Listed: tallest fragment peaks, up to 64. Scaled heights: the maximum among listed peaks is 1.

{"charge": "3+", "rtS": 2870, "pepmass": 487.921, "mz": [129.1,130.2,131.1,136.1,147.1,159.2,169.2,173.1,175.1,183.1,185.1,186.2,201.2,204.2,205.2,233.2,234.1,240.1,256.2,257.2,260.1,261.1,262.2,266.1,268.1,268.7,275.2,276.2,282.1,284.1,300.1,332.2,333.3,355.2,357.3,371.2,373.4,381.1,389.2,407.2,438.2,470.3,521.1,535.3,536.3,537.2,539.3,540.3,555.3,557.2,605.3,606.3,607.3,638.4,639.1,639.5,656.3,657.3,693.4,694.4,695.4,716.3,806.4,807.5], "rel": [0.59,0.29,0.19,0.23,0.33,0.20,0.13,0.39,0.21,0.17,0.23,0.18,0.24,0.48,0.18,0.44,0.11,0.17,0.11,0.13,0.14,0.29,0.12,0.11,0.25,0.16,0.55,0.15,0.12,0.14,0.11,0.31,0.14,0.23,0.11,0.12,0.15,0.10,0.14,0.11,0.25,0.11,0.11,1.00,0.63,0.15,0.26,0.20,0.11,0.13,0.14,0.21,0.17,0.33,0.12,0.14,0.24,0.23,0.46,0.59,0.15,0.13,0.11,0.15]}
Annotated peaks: 129.1 = y1-H2O, 136.1 = immonium Y, 147.1 = y1, 204.2 = y2, 240.1 = b2-H2O, 257.2 = y3-H2O, 275.2 = y3, 355.2 = b3-H2O, 438.2 = y4, 470.3 = b4, 535.3 = y5, 539.3 = b5-H2O, 557.2 = b5, 606.3 = y6, 638.4 = b6-H2O, 656.3 = b6, 693.4 = y7, 806.4 = y8
Sequence: EKDPSVLSAPYAGK
Confidence: 0.98
Other possibilities: -
Monoisotopic mass: 1460.7511 Da
Explained intensity: 40%
Organism: Prymnesium parvum
Precursor neutral mass: 1460.741 Da
Stretches of unproven order: E1-P4

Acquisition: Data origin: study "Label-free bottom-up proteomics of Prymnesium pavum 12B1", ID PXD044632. The analysed material came from Prymnesium parvum. Sample conditions: strain: 12B1; material: lyophilized cell pellet; extract: tryptic peptides (urea/SDS lysate). The protease here was trypsin. Acquired on Orbitrap Fusion with HCD. Fragments were measured at unit resolution, so match them within 0.5 m/z.